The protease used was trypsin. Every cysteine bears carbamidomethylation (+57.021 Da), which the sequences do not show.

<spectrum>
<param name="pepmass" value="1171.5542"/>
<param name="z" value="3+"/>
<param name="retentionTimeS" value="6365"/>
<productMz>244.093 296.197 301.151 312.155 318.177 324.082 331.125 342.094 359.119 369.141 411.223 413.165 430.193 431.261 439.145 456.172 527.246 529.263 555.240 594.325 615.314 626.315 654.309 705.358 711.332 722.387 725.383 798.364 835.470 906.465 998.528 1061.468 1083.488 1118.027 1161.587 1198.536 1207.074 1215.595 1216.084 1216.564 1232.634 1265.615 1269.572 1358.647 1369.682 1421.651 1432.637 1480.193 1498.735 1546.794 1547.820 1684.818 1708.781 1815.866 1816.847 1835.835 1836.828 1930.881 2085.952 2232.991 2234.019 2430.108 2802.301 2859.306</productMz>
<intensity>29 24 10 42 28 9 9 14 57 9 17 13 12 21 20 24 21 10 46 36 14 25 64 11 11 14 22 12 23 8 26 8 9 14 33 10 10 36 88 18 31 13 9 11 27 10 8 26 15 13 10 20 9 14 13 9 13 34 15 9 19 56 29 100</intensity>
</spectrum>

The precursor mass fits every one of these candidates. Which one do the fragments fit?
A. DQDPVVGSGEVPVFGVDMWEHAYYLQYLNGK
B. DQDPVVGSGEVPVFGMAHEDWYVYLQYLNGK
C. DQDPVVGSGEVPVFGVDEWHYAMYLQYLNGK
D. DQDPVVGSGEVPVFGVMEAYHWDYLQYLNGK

The answer is A.

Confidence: secure
What each peak is: b2+ = 244.093, internal PVV = 296.197, y3-NH3+ = 301.151, internal DPV = 312.155, y3+ = 318.177, a3+ = 331.125, b3-NH3+ = 342.094, b3+ = 359.119, internal DPVV = 411.223, y4+ = 431.261, b4-NH3+ = 439.145, b4+ = 456.172, a5+ = 527.246, b5+ = 555.240, y5+ = 594.325, internal PVFGVD = 615.314, a6+ = 626.315, b6+ = 654.309, y6-NH3+ = 705.358, b7+ = 711.332, y6+ = 722.387, b8+ = 798.364, y7+ = 835.470, y8+ = 998.528, b11+ = 1083.488, y9+ = 1161.587, y20-NH3++ = 1207.074, y20++ = 1215.595, y10+ = 1232.634, y11+ = 1369.682, y25-NH3++ = 1421.651, y12+ = 1498.735, y13+ = 1684.818, y14+ = 1815.866, y15+ = 1930.881, y18+ = 2234.019, y24+ = 2802.301, y25+ = 2859.306